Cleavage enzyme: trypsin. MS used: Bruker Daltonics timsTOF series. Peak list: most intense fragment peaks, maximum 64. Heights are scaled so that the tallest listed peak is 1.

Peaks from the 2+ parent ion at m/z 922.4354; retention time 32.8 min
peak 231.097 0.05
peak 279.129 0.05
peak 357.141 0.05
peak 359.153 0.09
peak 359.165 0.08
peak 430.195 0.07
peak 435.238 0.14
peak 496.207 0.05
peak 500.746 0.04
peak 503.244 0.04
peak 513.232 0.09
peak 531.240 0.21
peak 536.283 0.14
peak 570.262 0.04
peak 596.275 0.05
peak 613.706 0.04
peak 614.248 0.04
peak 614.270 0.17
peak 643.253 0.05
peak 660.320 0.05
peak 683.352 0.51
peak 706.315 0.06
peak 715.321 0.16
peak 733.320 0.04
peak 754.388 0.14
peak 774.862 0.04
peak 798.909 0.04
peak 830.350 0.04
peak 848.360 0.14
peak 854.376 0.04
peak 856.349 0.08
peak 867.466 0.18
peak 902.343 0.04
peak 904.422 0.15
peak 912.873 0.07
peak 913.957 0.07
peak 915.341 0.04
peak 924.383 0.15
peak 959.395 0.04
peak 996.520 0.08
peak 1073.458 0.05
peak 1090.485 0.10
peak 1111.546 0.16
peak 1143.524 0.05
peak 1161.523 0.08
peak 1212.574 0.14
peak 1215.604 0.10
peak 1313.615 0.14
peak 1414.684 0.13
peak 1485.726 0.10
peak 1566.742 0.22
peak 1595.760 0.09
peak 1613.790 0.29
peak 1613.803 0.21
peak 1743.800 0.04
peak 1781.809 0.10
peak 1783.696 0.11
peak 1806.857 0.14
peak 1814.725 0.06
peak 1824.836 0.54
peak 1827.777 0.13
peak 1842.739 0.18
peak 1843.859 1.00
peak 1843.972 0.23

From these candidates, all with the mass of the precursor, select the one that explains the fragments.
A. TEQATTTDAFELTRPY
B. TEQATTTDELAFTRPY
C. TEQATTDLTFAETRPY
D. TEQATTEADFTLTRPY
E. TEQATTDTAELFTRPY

Selected: B, TEQATTTDELAFTRPY.

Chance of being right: 99%
Peak assignments: 279.129 y2, 435.238 y3, 536.283 y4, 683.352 y5, 754.388 y6, 867.466 y7, 996.520 y8, 1111.546 y9, 1212.574 y10, 1313.615 y11, 1414.684 y12, 1485.726 y13, 1613.790 y14, 231.097 b2, 359.153 b3, 430.195 b4, 531.240 b5, 848.360 b8, 1090.485 b10, 1161.523 b11, 1595.760 y14-H2O, 513.232 b5-H2O, 614.270 b6-H2O, 715.321 b7-H2O, 830.350 b8-H2O, 959.395 b9-H2O, 1073.458 b10-NH3, 1143.524 b11-H2O, 774.862 b14-NH3(2+), 503.244 a5, 1843.859 prec